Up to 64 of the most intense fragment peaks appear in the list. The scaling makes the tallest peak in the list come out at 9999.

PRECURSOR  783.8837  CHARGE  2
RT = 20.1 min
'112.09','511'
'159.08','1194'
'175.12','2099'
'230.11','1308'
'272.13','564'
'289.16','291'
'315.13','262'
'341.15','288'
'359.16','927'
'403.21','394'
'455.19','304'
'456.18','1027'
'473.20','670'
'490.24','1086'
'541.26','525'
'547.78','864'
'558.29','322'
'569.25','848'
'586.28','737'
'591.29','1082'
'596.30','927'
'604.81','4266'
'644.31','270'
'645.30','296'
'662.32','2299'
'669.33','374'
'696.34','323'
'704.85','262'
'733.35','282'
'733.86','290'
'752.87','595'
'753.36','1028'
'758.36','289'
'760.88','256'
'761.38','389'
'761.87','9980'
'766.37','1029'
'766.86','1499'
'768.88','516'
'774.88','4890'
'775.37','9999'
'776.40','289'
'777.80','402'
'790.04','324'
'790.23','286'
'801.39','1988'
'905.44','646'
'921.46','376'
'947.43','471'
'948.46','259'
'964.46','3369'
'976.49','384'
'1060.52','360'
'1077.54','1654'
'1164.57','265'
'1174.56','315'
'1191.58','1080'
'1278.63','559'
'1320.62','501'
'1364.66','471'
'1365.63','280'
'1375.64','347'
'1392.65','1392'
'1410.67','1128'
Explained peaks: imm(R-NH3) = 112.09, b_2 = 159.08, y_1 = 175.12, b_3 = 230.11, y_2-NH3 = 272.13, y_2 = 289.16, int AEN = 315.13, b_4-H2O = 341.15, b_4 = 359.16, y_3 = 403.21, b_5-H2O = 455.19, b_5-NH3 = 456.18, b_5 = 473.20, y_4 = 490.24, y_9^2+ = 547.78, a_6 = 558.29, b_6-NH3 = 569.25, b_6 = 586.28, y_5 = 591.29, y_10-NH3^2+ = 596.30, y_10^2+ = 604.81, y_6-H2O = 644.31, y_6-NH3 = 645.30, y_6 = 662.32, y_11^2+ = 669.33, y_12-NH3^2+ = 696.34, y_12^2+ = 704.85, y_13^2+ = 733.35, y_13^2+ iso1 = 733.86, precursor-H2O^2+ = 774.88, precursor-NH3^2+ = 775.37, y_7-NH3 = 801.39, b_8 = 905.44, y_8-NH3 = 964.46, b_9 = 976.49, b_10-NH3 = 1060.52, b_10 = 1077.54, b_11 = 1164.57, y_10-NH3 = 1191.58, b_12 = 1278.63, y_11-NH3 = 1320.62, a_13 = 1364.66, b_13-NH3 = 1375.64, b_13 = 1392.65
Plausible peptides:
1) TGAENLYRATSNNR (near certain, 99%)
PTMs: none
Elemental formula: C63H103N23O24
Calculated mass: 1565.7546 Da
Measured neutral mass: 1565.753 Da
Residues whose order the peaks leave open: Y7-R8

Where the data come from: Conditions of this sample: run type: standard. Which fragmentation method? HCD. The sample consists of synthetic peptides.